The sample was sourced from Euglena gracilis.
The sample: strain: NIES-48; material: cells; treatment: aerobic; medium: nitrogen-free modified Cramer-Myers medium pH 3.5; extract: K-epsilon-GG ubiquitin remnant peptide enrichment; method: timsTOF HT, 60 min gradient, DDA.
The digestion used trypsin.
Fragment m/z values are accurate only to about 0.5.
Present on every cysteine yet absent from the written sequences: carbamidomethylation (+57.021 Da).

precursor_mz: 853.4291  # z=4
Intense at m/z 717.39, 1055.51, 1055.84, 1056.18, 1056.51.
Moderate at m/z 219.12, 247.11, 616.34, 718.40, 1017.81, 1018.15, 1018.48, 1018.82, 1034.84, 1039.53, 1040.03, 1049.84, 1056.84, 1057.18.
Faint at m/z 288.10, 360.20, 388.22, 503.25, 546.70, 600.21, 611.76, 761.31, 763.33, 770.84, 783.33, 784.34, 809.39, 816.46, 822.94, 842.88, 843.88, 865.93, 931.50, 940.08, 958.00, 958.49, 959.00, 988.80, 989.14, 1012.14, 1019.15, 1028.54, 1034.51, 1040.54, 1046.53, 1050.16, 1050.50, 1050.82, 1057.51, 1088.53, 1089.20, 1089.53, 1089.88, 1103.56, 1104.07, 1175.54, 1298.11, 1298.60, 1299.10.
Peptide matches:
1. FVLSSGHGCM[+15.9949]LQYALLHLTGYDDVTLDQLK: high, 99%
Formula: C152H236N38O47S2 | Monoisotopic mass: 3409.6686 Da | Error: +5.5 ppm | Share of listed intensity explained: 40% | Bond coverage: 15 of 29 | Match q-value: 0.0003 | Residues whose order the peaks leave open: F1-V2, S4-M10, H17-Y21, Q28-K30
Annotation: a2 at 219.12, b2 at 247.11, b3 at 360.20, y3 at 388.22, y4 at 503.25, b10^2+ at 546.70, y5 at 616.34, y6 at 717.39, y6 isotope at 718.40, b14^2+ at 784.34, y14^2+ at 809.39, y7 at 816.46, y8 at 931.50, y17^2+ at 958.00, y27^3+ at 1018.15, y9-18 at 1028.54, y18^2+ at 1039.53, y9 at 1046.53, y28-18^3+ or y28-17^3+ at 1049.84, y28^3+ at 1055.84, y19^2+ at 1103.56, b23^2+ at 1298.11